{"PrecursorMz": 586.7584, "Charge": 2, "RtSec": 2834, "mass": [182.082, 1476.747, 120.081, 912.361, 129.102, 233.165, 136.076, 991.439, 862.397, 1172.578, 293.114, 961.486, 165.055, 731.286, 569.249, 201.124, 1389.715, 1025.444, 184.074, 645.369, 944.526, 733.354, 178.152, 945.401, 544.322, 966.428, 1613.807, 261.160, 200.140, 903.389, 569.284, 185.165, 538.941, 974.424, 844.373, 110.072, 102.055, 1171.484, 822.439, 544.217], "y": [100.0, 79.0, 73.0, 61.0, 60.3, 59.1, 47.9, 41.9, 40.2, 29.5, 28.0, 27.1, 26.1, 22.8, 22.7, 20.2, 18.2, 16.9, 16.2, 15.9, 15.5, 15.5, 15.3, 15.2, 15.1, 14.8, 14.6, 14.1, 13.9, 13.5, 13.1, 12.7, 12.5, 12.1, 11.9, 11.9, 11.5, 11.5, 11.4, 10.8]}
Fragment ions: 182.082 y1, 912.361 y7, 1025.444 y8, 261.160 b2, 733.354 b6, 862.397 b7, 991.439 b8, 293.114 y2-H2O, 233.165 a2, 102.055 immonium E, 120.081 immonium F, 136.076 immonium Y
Top candidate: FLDKNDEEY, probability 0.99
Modifications: none | Error: -0.9 ppm | Backbone bonds with an ion: 5 of 8 | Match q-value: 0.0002 | Protein: GDP-fucose protein O-fucosyltransferase 4 (FUT11, Q495W5) | Protein positions: 339-347 | Organism: Homo sapiens | Neutral mass: 1171.502 Da

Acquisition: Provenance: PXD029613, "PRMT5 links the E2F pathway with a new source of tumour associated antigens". The sample was obtained from Homo sapiens. HLA class I complexes immunoprecipitated with W6/32 antibody, eluted with acetic acid, peptides separated on ProSwift RP-1S into two pooled fractions (even/odd), label-free, Orbitrap Fusion Lumos. Recorded for this sample: strain: HCT116; material: colon cancer cells. Undigested sample; no protease applied. Acquisition instrument: Orbitrap Fusion Lumos.